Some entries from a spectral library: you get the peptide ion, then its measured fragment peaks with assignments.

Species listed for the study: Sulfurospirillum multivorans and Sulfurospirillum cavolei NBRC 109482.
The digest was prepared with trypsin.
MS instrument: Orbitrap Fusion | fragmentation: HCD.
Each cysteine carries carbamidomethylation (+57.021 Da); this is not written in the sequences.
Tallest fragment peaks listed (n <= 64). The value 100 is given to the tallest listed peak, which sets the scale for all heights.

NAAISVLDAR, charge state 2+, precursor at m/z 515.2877
mz = 129.102 | abundance = 4
mz = 141.066 | abundance = 7
mz = 147.113 | abundance = 3
mz = 157.097 | abundance = 2
mz = 157.134 | abundance = 9 | assignment = AI-CO internal
mz = 158.092 | abundance = 38 | assignment = a2
mz = 159.113 | abundance = 2 | assignment = SV-CO internal
mz = 169.061 | abundance = 4 | assignment = b2-NH3
mz = 171.149 | abundance = 1
mz = 173.451 | abundance = 1
mz = 175.119 | abundance = 7 | assignment = y1
mz = 185.129 | abundance = 4 | assignment = AI internal
mz = 186.087 | abundance = 61 | assignment = b2
mz = 187.108 | abundance = 2 | assignment = SV internal
mz = 187.144 | abundance = 33
mz = 198.087 | abundance = 5
mz = 201.123 | abundance = 2 | assignment = IS internal
mz = 212.103 | abundance = 1
mz = 215.139 | abundance = 9
mz = 229.130 | abundance = 13 | assignment = a3
mz = 239.114 | abundance = 5 | assignment = b3-H2O
mz = 240.098 | abundance = 11 | assignment = b3-NH3
mz = 246.156 | abundance = 54 | assignment = y2
mz = 256.166 | abundance = 2 | assignment = AAI internal
mz = 257.124 | abundance = 56 | assignment = b3
mz = 260.197 | abundance = 2
mz = 272.160 | abundance = 1 | assignment = AIS internal
mz = 300.192 | abundance = 1 | assignment = ISV internal
mz = 325.187 | abundance = 2
mz = 326.146 | abundance = 1
mz = 329.182 | abundance = 1
mz = 342.213 | abundance = 2 | assignment = a4
mz = 344.156 | abundance = 3 | assignment = y3-NH3
mz = 350.716 | abundance = 1
mz = 353.182 | abundance = 1 | assignment = b4-NH3
mz = 354.177 | abundance = 1
mz = 361.183 | abundance = 6 | assignment = y3
mz = 370.208 | abundance = 4 | assignment = b4
mz = 371.229 | abundance = 2 | assignment = AISV internal
mz = 390.710 | abundance = 2
mz = 425.215 | abundance = 2
mz = 439.230 | abundance = 1 | assignment = b5-H2O
mz = 441.235 | abundance = 3
mz = 457.241 | abundance = 3 | assignment = b5
mz = 463.259 | abundance = 1
mz = 474.267 | abundance = 12 | assignment = y4
mz = 502.324 | abundance = 1
mz = 554.318 | abundance = 1
mz = 555.278 | abundance = 3
mz = 573.336 | abundance = 14 | assignment = y5
mz = 642.358 | abundance = 2 | assignment = y6-H2O
mz = 644.373 | abundance = 2
mz = 660.368 | abundance = 100 | assignment = y6
mz = 700.425 | abundance = 9
mz = 714.383 | abundance = 1
mz = 716.410 | abundance = 2
mz = 755.442 | abundance = 2 | assignment = y7-H2O
mz = 773.452 | abundance = 66 | assignment = y7
mz = 814.468 | abundance = 13
mz = 826.477 | abundance = 1 | assignment = y8-H2O
mz = 844.489 | abundance = 61 | assignment = y8
mz = 845.453 | abundance = 2
mz = 915.527 | abundance = 3 | assignment = y9
mz = 925.511 | abundance = 11
Reliability: 99%

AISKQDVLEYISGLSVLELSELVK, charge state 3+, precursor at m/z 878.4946
mz = 120.081 | abundance = 7
mz = 129.102 | abundance = 18 | assignment = y1-H2O
mz = 130.086 | abundance = 15 | assignment = y1-NH3
mz = 136.076 | abundance = 100 | assignment = Imm-Y
mz = 147.113 | abundance = 32 | assignment = y1
mz = 157.133 | abundance = 18 | assignment = a2
mz = 173.451 | abundance = 19
mz = 173.455 | abundance = 13
mz = 185.128 | abundance = 14 | assignment = b2
mz = 201.123 | abundance = 11 | assignment = IS internal
mz = 215.139 | abundance = 6 | assignment = LE-CO internal
mz = 216.134 | abundance = 8 | assignment = SK internal
mz = 240.134 | abundance = 9 | assignment = ISG-H2O internal
mz = 243.134 | abundance = 19 | assignment = LE internal
mz = 246.181 | abundance = 16 | assignment = y2
mz = 249.160 | abundance = 11
mz = 258.145 | abundance = 10 | assignment = ISG internal
mz = 314.171 | abundance = 8
mz = 327.166 | abundance = 11
mz = 330.166 | abundance = 9 | assignment = ELS internal
mz = 345.177 | abundance = 6 | assignment = SGLS internal
mz = 359.265 | abundance = 14 | assignment = y3
mz = 364.186 | abundance = 6 | assignment = YIS internal
mz = 406.197 | abundance = 9 | assignment = LEY internal
mz = 429.234 | abundance = 8 | assignment = SVLE internal
mz = 470.297 | abundance = 6 | assignment = y4-H2O
mz = 488.308 | abundance = 29 | assignment = y4
mz = 492.772 | abundance = 26 | assignment = b9++
mz = 558.289 | abundance = 7
mz = 560.306 | abundance = 10
mz = 572.292 | abundance = 7
mz = 574.304 | abundance = 26 | assignment = b10++
mz = 575.340 | abundance = 39 | assignment = y5
mz = 630.846 | abundance = 9 | assignment = b11++
mz = 643.341 | abundance = 7 | assignment = b6
mz = 665.356 | abundance = 8 | assignment = b12-H2O++
mz = 671.372 | abundance = 10
mz = 674.361 | abundance = 8 | assignment = b12++
mz = 674.863 | abundance = 8 | assignment = b12++ isotope
mz = 688.425 | abundance = 32 | assignment = y6
mz = 693.868 | abundance = 6 | assignment = b13-H2O++
mz = 742.410 | abundance = 27 | assignment = b7
mz = 784.448 | abundance = 6
mz = 793.925 | abundance = 8 | assignment = b15-H2O++
mz = 799.456 | abundance = 8 | assignment = y7-H2O
mz = 800.415 | abundance = 17
mz = 817.467 | abundance = 55 | assignment = y7
mz = 855.494 | abundance = 26 | assignment = b8
mz = 930.551 | abundance = 92 | assignment = y8
mz = 963.478 | abundance = 8
mz = 984.536 | abundance = 93 | assignment = b9
mz = 1029.620 | abundance = 42 | assignment = y9
mz = 1076.560 | abundance = 6
mz = 1116.651 | abundance = 77 | assignment = y10
mz = 1129.588 | abundance = 7 | assignment = b10-H2O
mz = 1147.600 | abundance = 59 | assignment = b10
mz = 1216.538 | abundance = 6
mz = 1229.737 | abundance = 13 | assignment = y11
mz = 1260.684 | abundance = 19 | assignment = b11
mz = 1286.757 | abundance = 32 | assignment = y12
mz = 1355.777 | abundance = 6 | assignment = y13-H2O
mz = 1373.790 | abundance = 53 | assignment = y13
mz = 1404.735 | abundance = 8 | assignment = b13
mz = 1486.873 | abundance = 6 | assignment = y14
Reliability: 99%

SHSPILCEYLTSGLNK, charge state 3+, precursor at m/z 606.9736
mz = 110.071 | abundance = 9 | assignment = Imm-H
mz = 120.081 | abundance = 24
mz = 129.102 | abundance = 46 | assignment = y1-H2O
mz = 130.086 | abundance = 7 | assignment = y1-NH3
mz = 133.043 | abundance = 24 | assignment = Imm-C(cam)
mz = 133.086 | abundance = 8
mz = 136.076 | abundance = 94 | assignment = Imm-Y
mz = 147.113 | abundance = 18 | assignment = y1
mz = 157.134 | abundance = 11
mz = 173.452 | abundance = 16
mz = 175.119 | abundance = 8
mz = 185.129 | abundance = 9
mz = 185.165 | abundance = 44
mz = 187.144 | abundance = 9 | assignment = LT-CO internal
mz = 199.072 | abundance = 8
mz = 199.181 | abundance = 7
mz = 213.160 | abundance = 16
mz = 215.139 | abundance = 8 | assignment = LT internal
mz = 225.098 | abundance = 22 | assignment = b2
mz = 226.119 | abundance = 7
mz = 233.165 | abundance = 20
mz = 244.129 | abundance = 9 | assignment = y2-NH3
mz = 249.160 | abundance = 11
mz = 258.145 | abundance = 7 | assignment = SGL internal
mz = 261.156 | abundance = 20 | assignment = y2
mz = 290.081 | abundance = 20 | assignment = CE internal
mz = 306.160 | abundance = 17
mz = 310.176 | abundance = 12 | assignment = y6++
mz = 312.130 | abundance = 26 | assignment = b3
mz = 328.187 | abundance = 10
mz = 392.182 | abundance = 7
mz = 425.204 | abundance = 7
mz = 431.262 | abundance = 21 | assignment = y4
mz = 453.144 | abundance = 7 | assignment = CEY internal
mz = 463.219 | abundance = 10
mz = 494.273 | abundance = 8 | assignment = a5
mz = 518.295 | abundance = 37 | assignment = y5
mz = 522.268 | abundance = 43 | assignment = b5
mz = 589.334 | abundance = 12
mz = 609.325 | abundance = 14
mz = 617.342 | abundance = 15 | assignment = b6-H2O
mz = 619.342 | abundance = 100 | assignment = y6
mz = 635.352 | abundance = 34 | assignment = b6
mz = 647.326 | abundance = 8
mz = 671.422 | abundance = 9
mz = 704.374 | abundance = 10
mz = 722.410 | abundance = 9
mz = 732.426 | abundance = 59 | assignment = y7
mz = 742.459 | abundance = 9
mz = 760.410 | abundance = 11
mz = 794.854 | abundance = 8
mz = 795.388 | abundance = 13 | assignment = b7
mz = 831.447 | abundance = 15
mz = 838.412 | abundance = 9
mz = 875.464 | abundance = 8
mz = 885.473 | abundance = 8
mz = 895.491 | abundance = 34 | assignment = y8
mz = 924.426 | abundance = 52 | assignment = b8
mz = 944.532 | abundance = 8
mz = 951.495 | abundance = 10
mz = 1000.500 | abundance = 44
mz = 1024.533 | abundance = 16 | assignment = y9
mz = 1087.490 | abundance = 22 | assignment = b9
mz = 1099.571 | abundance = 7
Reliability: 99%

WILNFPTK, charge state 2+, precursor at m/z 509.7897
mz = 110.071 | abundance = 2
mz = 120.081 | abundance = 9 | assignment = Imm-F
mz = 129.102 | abundance = 14 | assignment = y1-H2O
mz = 130.065 | abundance = 9
mz = 130.086 | abundance = 4 | assignment = y1-NH3
mz = 132.081 | abundance = 15
mz = 136.076 | abundance = 5
mz = 141.102 | abundance = 3
mz = 147.113 | abundance = 11 | assignment = y1
mz = 157.097 | abundance = 4
mz = 159.092 | abundance = 48 | assignment = Imm-W
mz = 160.076 | abundance = 2
mz = 170.060 | abundance = 49
mz = 171.113 | abundance = 3 | assignment = PT-CO internal
mz = 171.149 | abundance = 6
mz = 173.128 | abundance = 6
mz = 173.453 | abundance = 4
mz = 175.119 | abundance = 2
mz = 187.087 | abundance = 11
mz = 198.128 | abundance = 5
mz = 199.108 | abundance = 5 | assignment = PT internal
mz = 199.144 | abundance = 4
mz = 200.143 | abundance = 13
mz = 201.123 | abundance = 2
mz = 203.121 | abundance = 2
mz = 207.113 | abundance = 3
mz = 210.128 | abundance = 2
mz = 227.154 | abundance = 9
mz = 228.134 | abundance = 7 | assignment = LN internal
mz = 234.124 | abundance = 2
mz = 248.160 | abundance = 6 | assignment = y2
mz = 255.149 | abundance = 39
mz = 256.165 | abundance = 3
mz = 272.176 | abundance = 93 | assignment = a2
mz = 283.144 | abundance = 9
mz = 300.171 | abundance = 13 | assignment = b2
mz = 327.203 | abundance = 7 | assignment = y3-H2O
mz = 333.188 | abundance = 2
mz = 341.218 | abundance = 5 | assignment = ILN internal
mz = 345.213 | abundance = 67 | assignment = y3
mz = 368.233 | abundance = 3
mz = 375.203 | abundance = 4 | assignment = LNF internal
mz = 396.228 | abundance = 2
mz = 409.263 | abundance = 2
mz = 470.247 | abundance = 4
mz = 474.271 | abundance = 3 | assignment = y4-H2O
mz = 492.282 | abundance = 21 | assignment = y4
mz = 501.277 | abundance = 14 | assignment = precursor-NH3++
mz = 536.746 | abundance = 3
mz = 589.298 | abundance = 4 | assignment = y5-NH3
mz = 606.325 | abundance = 21 | assignment = y5
mz = 657.340 | abundance = 3 | assignment = b5-NH3
mz = 676.353 | abundance = 2
mz = 701.400 | abundance = 2 | assignment = y6-H2O
mz = 702.381 | abundance = 3 | assignment = y6-NH3
mz = 712.373 | abundance = 3
mz = 719.409 | abundance = 100 | assignment = y6
mz = 729.394 | abundance = 3
mz = 817.519 | abundance = 2
mz = 827.402 | abundance = 2
mz = 832.494 | abundance = 50 | assignment = y7
mz = 842.478 | abundance = 3
mz = 870.473 | abundance = 3
mz = 941.445 | abundance = 5
Reliability: 99%

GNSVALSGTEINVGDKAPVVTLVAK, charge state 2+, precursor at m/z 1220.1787
mz = 129.102 | abundance = 16 | assignment = y1-H2O
mz = 135.575 | abundance = 19
mz = 135.631 | abundance = 26
mz = 135.687 | abundance = 13
mz = 147.113 | abundance = 16 | assignment = y1
mz = 173.453 | abundance = 35
mz = 218.150 | abundance = 48 | assignment = y2
mz = 241.093 | abundance = 27 | assignment = b3-H2O
mz = 259.104 | abundance = 29 | assignment = b3
mz = 296.197 | abundance = 21 | assignment = PVV internal
mz = 317.218 | abundance = 48 | assignment = y3
mz = 340.161 | abundance = 32 | assignment = b4-H2O
mz = 353.218 | abundance = 13
mz = 358.172 | abundance = 14 | assignment = b4
mz = 379.234 | abundance = 11
mz = 384.188 | abundance = 17
mz = 394.172 | abundance = 11
mz = 401.215 | abundance = 12 | assignment = a5
mz = 411.199 | abundance = 30 | assignment = b5-H2O
mz = 412.183 | abundance = 23 | assignment = b5-NH3
mz = 429.209 | abundance = 26 | assignment = b5
mz = 430.302 | abundance = 37 | assignment = y4
mz = 497.272 | abundance = 20
mz = 498.232 | abundance = 11
mz = 510.329 | abundance = 13 | assignment = PVVTL internal
mz = 514.298 | abundance = 15 | assignment = a6
mz = 524.283 | abundance = 29 | assignment = b6-H2O
mz = 525.267 | abundance = 22 | assignment = b6-NH3
mz = 531.350 | abundance = 68 | assignment = y5
mz = 542.294 | abundance = 25 | assignment = b6
mz = 609.398 | abundance = 15 | assignment = PVVTLV internal
mz = 611.315 | abundance = 20 | assignment = b7-H2O
mz = 612.298 | abundance = 13 | assignment = b7-NH3
mz = 629.326 | abundance = 15 | assignment = b7
mz = 630.419 | abundance = 31 | assignment = y6
mz = 769.385 | abundance = 15 | assignment = b9-H2O
mz = 826.541 | abundance = 98 | assignment = y8
mz = 897.577 | abundance = 39 | assignment = y9
mz = 898.427 | abundance = 24 | assignment = b10-H2O
mz = 906.019 | abundance = 29 | assignment = y18++
mz = 916.437 | abundance = 22 | assignment = b10
mz = 949.534 | abundance = 58 | assignment = y19++
mz = 980.578 | abundance = 16
mz = 996.525 | abundance = 15 | assignment = b21-H2O++
mz = 1005.530 | abundance = 14 | assignment = b21++
mz = 1006.079 | abundance = 37 | assignment = y20++
mz = 1011.512 | abundance = 17 | assignment = b11-H2O
mz = 1025.672 | abundance = 56 | assignment = y10
mz = 1029.522 | abundance = 18 | assignment = b11
mz = 1041.595 | abundance = 43 | assignment = y21++
mz = 1053.067 | abundance = 16 | assignment = b22-H2O++
mz = 1134.645 | abundance = 14 | assignment = y23++
mz = 1140.699 | abundance = 15 | assignment = y11
mz = 1197.721 | abundance = 100 | assignment = y12
mz = 1211.173 | abundance = 50 | assignment = precursor-H2O++
mz = 1211.671 | abundance = 94 | assignment = precursor-NH3++
mz = 1242.633 | abundance = 26 | assignment = b13
mz = 1296.789 | abundance = 26 | assignment = y13
mz = 1410.833 | abundance = 59 | assignment = y14
mz = 1523.917 | abundance = 30 | assignment = y15
mz = 1613.814 | abundance = 25 | assignment = b17
mz = 1652.959 | abundance = 14 | assignment = y16
mz = 1811.040 | abundance = 19 | assignment = y18
mz = 1898.059 | abundance = 22 | assignment = y19
Reliability: 99%

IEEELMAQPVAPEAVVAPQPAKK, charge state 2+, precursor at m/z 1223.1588
mz = 129.102 | abundance = 4 | assignment = y1-H2O
mz = 147.903 | abundance = 3
mz = 147.909 | abundance = 5
mz = 147.915 | abundance = 3
mz = 173.453 | abundance = 3
mz = 243.134 | abundance = 8 | assignment = b2
mz = 259.092 | abundance = 6 | assignment = EE internal
mz = 297.192 | abundance = 4 | assignment = PAK internal
mz = 331.144 | abundance = 4 | assignment = MAQ internal
mz = 354.165 | abundance = 4 | assignment = b3-H2O
mz = 372.176 | abundance = 16 | assignment = b3
mz = 374.174 | abundance = 3 | assignment = ELM internal
mz = 388.135 | abundance = 7 | assignment = EEE internal
mz = 443.298 | abundance = 15 | assignment = y4
mz = 445.211 | abundance = 3 | assignment = ELMA internal
mz = 473.224 | abundance = 3 | assignment = a4
mz = 483.209 | abundance = 8 | assignment = b4-H2O
mz = 485.206 | abundance = 3
mz = 501.219 | abundance = 25 | assignment = b4
mz = 503.217 | abundance = 3 | assignment = EELM internal
mz = 522.303 | abundance = 3 | assignment = PQPAK internal
mz = 572.258 | abundance = 4
mz = 573.270 | abundance = 3
mz = 574.255 | abundance = 3
mz = 586.307 | abundance = 7 | assignment = a5
mz = 614.303 | abundance = 19 | assignment = b5
mz = 632.260 | abundance = 13
mz = 652.318 | abundance = 4
mz = 668.409 | abundance = 31 | assignment = y6
mz = 685.285 | abundance = 3
mz = 685.340 | abundance = 8
mz = 700.318 | abundance = 4
mz = 702.313 | abundance = 3
mz = 703.296 | abundance = 17
mz = 727.333 | abundance = 3 | assignment = b6-H2O
mz = 739.447 | abundance = 21 | assignment = y7
mz = 745.344 | abundance = 21 | assignment = b6
mz = 751.441 | abundance = 7 | assignment = y15++
mz = 763.437 | abundance = 3
mz = 806.466 | abundance = 4 | assignment = y16-H2O++
mz = 806.961 | abundance = 6 | assignment = y16-NH3++
mz = 813.399 | abundance = 7
mz = 816.381 | abundance = 21 | assignment = b7
mz = 831.355 | abundance = 7
mz = 833.407 | abundance = 6
mz = 834.474 | abundance = 5
mz = 838.515 | abundance = 8 | assignment = y8
mz = 916.508 | abundance = 4 | assignment = y18++
mz = 922.504 | abundance = 3
mz = 937.585 | abundance = 4 | assignment = y9
mz = 944.439 | abundance = 20 | assignment = b8
mz = 1008.621 | abundance = 5 | assignment = y10
mz = 1063.003 | abundance = 4
mz = 1102.092 | abundance = 3 | assignment = y21++
mz = 1211.598 | abundance = 4 | assignment = b11
mz = 1214.654 | abundance = 4 | assignment = precursor-NH3++
mz = 1234.715 | abundance = 41 | assignment = y12
mz = 1305.753 | abundance = 20 | assignment = y13
mz = 1404.821 | abundance = 4 | assignment = y14
mz = 1501.874 | abundance = 100 | assignment = y15
mz = 1612.907 | abundance = 8 | assignment = y16-NH3
mz = 1629.930 | abundance = 7 | assignment = y16
mz = 1700.968 | abundance = 11 | assignment = y17
mz = 1832.004 | abundance = 3 | assignment = y18
Reliability: 99%